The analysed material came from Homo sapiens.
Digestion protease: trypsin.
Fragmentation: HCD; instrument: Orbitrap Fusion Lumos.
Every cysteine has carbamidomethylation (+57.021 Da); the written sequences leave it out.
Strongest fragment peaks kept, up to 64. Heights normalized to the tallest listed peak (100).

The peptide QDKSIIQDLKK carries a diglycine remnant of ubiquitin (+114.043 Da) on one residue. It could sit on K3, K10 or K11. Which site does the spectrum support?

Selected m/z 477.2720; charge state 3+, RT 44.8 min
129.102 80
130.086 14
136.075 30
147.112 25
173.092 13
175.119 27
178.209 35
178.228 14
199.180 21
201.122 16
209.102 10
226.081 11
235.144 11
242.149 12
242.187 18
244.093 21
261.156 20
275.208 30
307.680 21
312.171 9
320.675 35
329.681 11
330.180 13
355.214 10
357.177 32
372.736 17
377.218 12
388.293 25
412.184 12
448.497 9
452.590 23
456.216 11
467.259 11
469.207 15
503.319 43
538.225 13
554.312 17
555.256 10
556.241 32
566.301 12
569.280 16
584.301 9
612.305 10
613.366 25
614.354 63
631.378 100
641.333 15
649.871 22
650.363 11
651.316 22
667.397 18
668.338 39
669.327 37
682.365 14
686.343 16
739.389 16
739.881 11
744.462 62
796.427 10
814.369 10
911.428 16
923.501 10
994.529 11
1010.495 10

K3 fits y4 at 503.319, y5 at 631.378 and y6 at 744.462; the alternative, K10, fails to. Agreement with y4 at 503.319, y5 at 631.378 and y6 at 744.462 is found for K3 but not for K11. site: K3 | peptide: QDK[+114.0429]SIIQDLKK.

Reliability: 0.99
Labelled peaks: y1-H2O (129.10); y1-NH3 (130.09); y1 (147.11); int SI (201.12); b2-H2O (226.08); int IQ (242.15); int LK (242.19); b2 (244.09); y2 (275.21); y5-NH3++ (307.68); int K[+114.0429]S (330.18); int IQD (357.18); y6++ (372.74); y3 (388.29); b3-NH3 (469.21); y4 (503.32); b4-H2O (555.26); b4-NH3 (556.24); y5-H2O (613.37); y5-NH3 (614.35); y5 (631.38); b5-H2O (668.34); b5-NH3 (669.33); b5 (686.34); y6 (744.46)